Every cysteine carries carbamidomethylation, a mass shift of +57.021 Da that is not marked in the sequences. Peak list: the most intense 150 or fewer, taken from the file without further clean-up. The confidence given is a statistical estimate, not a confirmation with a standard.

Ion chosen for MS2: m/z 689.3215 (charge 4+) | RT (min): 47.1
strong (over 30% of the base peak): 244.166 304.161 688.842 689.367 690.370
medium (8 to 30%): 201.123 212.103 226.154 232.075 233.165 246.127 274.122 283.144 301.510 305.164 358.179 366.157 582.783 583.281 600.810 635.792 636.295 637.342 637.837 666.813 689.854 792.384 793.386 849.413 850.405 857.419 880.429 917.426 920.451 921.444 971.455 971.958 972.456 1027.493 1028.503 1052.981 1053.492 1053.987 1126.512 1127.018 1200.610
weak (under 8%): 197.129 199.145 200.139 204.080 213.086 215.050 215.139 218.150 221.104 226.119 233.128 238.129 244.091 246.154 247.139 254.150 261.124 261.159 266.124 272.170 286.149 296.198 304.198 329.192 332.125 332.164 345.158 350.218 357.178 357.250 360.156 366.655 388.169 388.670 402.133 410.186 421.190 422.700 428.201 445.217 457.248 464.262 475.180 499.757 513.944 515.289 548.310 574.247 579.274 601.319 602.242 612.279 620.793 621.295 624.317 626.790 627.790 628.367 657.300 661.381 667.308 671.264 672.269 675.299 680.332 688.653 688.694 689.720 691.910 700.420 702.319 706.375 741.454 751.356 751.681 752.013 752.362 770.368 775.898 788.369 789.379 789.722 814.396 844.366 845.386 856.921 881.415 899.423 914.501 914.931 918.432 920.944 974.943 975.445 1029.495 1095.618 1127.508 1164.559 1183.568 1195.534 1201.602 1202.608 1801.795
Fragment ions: 212.103 b3-18, 226.119 internal AGP, 266.124 internal HAG, 286.149 y2-18, 304.161 y2, 305.164 y2 M+1, 345.158 internal ACL, 421.190 internal CLF, 612.279 b15^3, 702.319 y17^3, 751.356 y18^3, 792.384 y6, 793.386 y6 M+1, 849.413 y7, 856.921 y14^2, 857.419 y14^2 M+1, 920.451 y8, 971.455 y16^2, 971.958 y16^2 M+1, 972.456 y16^2 M+2, 1052.981 y17^2, 1126.512 y18^2, 1127.018 y18^2 M+1
Top hit: GTACLFYNDLEREQHAGPYLDER
Reliability: 0.90
Mods: only the fixed ones; Formula: C119H176N34O40S; Mass error: +2.4 ppm; Share of listed intensity explained: 21%; Organism: Streptomyces peucetius; Order not fixed by the main ion series: G1-L5, N8-D9, L10-H15, P18-D21, E22-R23

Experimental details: The material is from Streptomyces peucetius subsp. caesius. Protease: trypsin. Recorded with HCD fragmentation (instrument: Q Exactive HF).